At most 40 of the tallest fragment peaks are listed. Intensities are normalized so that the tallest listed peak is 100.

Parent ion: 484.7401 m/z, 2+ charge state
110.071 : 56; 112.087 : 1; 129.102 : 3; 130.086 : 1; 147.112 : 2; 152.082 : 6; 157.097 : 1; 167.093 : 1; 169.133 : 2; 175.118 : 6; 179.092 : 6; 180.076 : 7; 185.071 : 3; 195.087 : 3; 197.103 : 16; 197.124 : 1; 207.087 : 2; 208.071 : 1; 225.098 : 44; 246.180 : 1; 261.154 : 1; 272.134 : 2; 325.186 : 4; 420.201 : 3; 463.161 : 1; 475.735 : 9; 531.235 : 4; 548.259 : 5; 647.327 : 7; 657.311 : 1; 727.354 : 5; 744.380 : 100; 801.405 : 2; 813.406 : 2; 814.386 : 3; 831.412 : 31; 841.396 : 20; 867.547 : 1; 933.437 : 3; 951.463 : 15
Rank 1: HSPVQMNR - confident, 99%
Theoretical neutral mass: 967.4658 Da
Mass error: -0.1 ppm
Intensity explained: 78%
Bonds covered: 6 of 7
Interpreted peaks:
ion	m/z
immonium H	110.071
immonium R-NH3	112.087
y1	175.118
a2	197.103
b2-H2O	207.087
b2	225.098
y2-NH3	272.134
int PVQ	325.186
y3	420.201
precursor-H2O^2	475.735
y4-NH3	531.235
y4	548.259
y5	647.327
y6-NH3	727.354
y6	744.380
y7-H2O	813.406
y7-NH3	814.386
y7	831.412

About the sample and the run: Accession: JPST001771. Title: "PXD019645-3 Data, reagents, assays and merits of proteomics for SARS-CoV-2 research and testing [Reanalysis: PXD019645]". Experimental condition: material: cells. Digestion enzyme: trypsin. Measurements were performed with Orbitrap Fusion Lumos as the instrument.